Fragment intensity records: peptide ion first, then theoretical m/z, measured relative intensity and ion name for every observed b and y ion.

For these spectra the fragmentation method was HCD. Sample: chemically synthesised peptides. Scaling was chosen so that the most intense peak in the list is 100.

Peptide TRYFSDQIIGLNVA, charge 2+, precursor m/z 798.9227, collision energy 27
189.123 = 15.00 y2
258.156 = 4.00 b2
303.166 = 12.00 y3
416.250 = 3.00 y4
449.706 = 13.00 b7++
473.272 = 3.00 y5
506.248 = 18.99 b8++
562.790 = 14.00 b9++
568.288 = 9.00 b4
586.356 = 10.00 y6
591.301 = 43.99 b10++
647.843 = 16.00 b11++
655.320 = 6.00 b5
704.865 = 17.00 b12++
754.399 = 100.00 b13++
770.347 = 13.00 b6
898.405 = 32.01 b7
1011.489 = 73.00 b8
1124.573 = 93.99 b9
1181.595 = 47.00 b10
1294.679 = 42.99 b11
1408.722 = 20.00 b12

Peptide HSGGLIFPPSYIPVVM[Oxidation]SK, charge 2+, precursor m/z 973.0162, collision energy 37
147.113 = 12.19 y1
225.098 = 68.31 b2
234.145 = 25.61 y2
282.120 = 6.10 b3
339.141 = 34.16 b4
381.180 = 42.68 y3
452.225 = 91.46 b5
480.249 = 29.27 y4
520.278 = 6.10 y9++
565.309 = 82.91 b6
617.331 = 6.10 y11++
676.370 = 100.00 y6
712.378 = 89.01 b7
789.454 = 4.88 y7
809.430 = 8.54 b8
993.515 = 9.75 b10
1136.602 = 4.88 y10
1156.579 = 29.27 b11
1233.655 = 30.49 y11
1269.663 = 26.83 b12

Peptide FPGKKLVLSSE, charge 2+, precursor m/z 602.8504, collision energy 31
148.060 = 26.00 y1
235.092 = 54.00 y2
245.128 = 13.00 b2
322.124 = 21.00 y3
435.209 = 5.00 y4
442.292 = 6.00 b8++
480.790 = 9.00 y9++
485.808 = 17.00 b9++
529.316 = 100.00 y10++
558.340 = 5.00 b5
671.424 = 7.00 b6
770.492 = 18.01 b7
775.456 = 5.00 y7
883.576 = 33.01 b8
960.572 = 18.01 y9
970.608 = 14.00 b9
1057.641 = 9.00 b10

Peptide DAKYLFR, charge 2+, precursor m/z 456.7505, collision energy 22
175.119 = 6.00 y1
187.071 = 5.00 b2
315.166 = 6.00 b3
322.187 = 7.00 y2
363.719 = 64.99 y5++
399.237 = 100.00 y6++
435.271 = 28.00 y3
478.230 = 10.00 b4
591.314 = 3.00 b5
598.335 = 91.02 y4
726.430 = 14.00 y5
738.382 = 2.00 b6

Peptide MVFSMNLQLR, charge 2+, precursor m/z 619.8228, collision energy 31
175.119 = 8.00 y1
231.116 = 38.99 b2
288.203 = 6.00 y2
378.185 = 4.00 b3
387.718 = 1.00 y6++
416.262 = 9.00 y3
465.217 = 2.00 b4
504.768 = 3.00 y8++
529.346 = 9.00 y4
643.389 = 24.00 y5
774.429 = 25.00 y6
861.461 = 54.00 y7
1008.530 = 100.00 y8
1107.598 = 7.00 y9

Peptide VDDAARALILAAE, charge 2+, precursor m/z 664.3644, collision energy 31
148.060 = 66.02 y1
215.103 = 6.00 b2
219.098 = 83.98 y2
290.135 = 17.00 y3
330.130 = 4.00 b3
350.175 = 2.00 b7++
403.219 = 11.00 y4
406.717 = 16.00 b8++
463.259 = 25.00 b9++
516.303 = 2.00 y5
519.801 = 14.00 b10++
555.319 = 4.00 b11++
628.305 = 4.00 b6
699.342 = 8.00 b7
812.426 = 37.99 b8
856.525 = 2.00 y8
925.510 = 100.00 b9
927.562 = 5.00 y9
998.599 = 2.00 y10
1038.594 = 56.98 b10
1109.631 = 54.98 b11
1113.626 = 4.00 y11
1180.668 = 13.00 b12
1228.653 = 2.00 y12